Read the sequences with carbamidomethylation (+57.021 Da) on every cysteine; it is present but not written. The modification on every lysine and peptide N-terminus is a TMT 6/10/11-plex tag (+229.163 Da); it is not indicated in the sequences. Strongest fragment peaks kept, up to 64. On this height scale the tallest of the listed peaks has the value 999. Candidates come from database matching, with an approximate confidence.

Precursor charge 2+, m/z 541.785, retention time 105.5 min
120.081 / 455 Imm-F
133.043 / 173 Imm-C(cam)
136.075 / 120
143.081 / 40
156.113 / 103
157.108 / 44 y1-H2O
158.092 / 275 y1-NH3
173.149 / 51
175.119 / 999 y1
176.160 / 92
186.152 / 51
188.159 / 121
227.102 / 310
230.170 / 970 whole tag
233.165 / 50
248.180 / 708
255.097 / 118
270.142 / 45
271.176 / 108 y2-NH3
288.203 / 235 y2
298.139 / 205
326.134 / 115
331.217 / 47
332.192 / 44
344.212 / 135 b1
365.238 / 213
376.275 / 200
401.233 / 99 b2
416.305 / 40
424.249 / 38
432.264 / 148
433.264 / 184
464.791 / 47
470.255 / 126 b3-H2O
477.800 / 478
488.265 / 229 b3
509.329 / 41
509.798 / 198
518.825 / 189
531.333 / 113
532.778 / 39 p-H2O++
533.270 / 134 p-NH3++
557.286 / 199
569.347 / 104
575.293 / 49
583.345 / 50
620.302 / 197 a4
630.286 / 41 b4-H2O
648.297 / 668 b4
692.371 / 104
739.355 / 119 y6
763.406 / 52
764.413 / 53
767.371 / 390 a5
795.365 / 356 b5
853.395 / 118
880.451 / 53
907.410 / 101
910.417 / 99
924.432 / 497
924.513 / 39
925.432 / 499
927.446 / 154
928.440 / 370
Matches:
1) NGSCFLR - 99%
PTMs: only the fixed ones
Molecular formula: C43[13C]4H76N13[15N]O13S
Explained intensity: 47%
Backbone bonds with an ion: 6 of 6
Protein match: Probable phospholipid-transporting ATPase IIA (ATP9A, O75110)
Residues: 182-188
Organism: Homo sapiens
Neutral mass: 1081.555 Da

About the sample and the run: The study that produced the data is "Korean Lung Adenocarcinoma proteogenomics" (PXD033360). This one is from Homo sapiens. Sample conditions: material: lung tissue; clinical group: never-smoker lung adenocarcinoma without EGFR or ALK alteration; extract: tryptic peptides, high-pH reversed-phase fraction, global proteome; fraction: 19. Proteolytic enzyme: trypsin. Instrument: Q Exactive, HCD.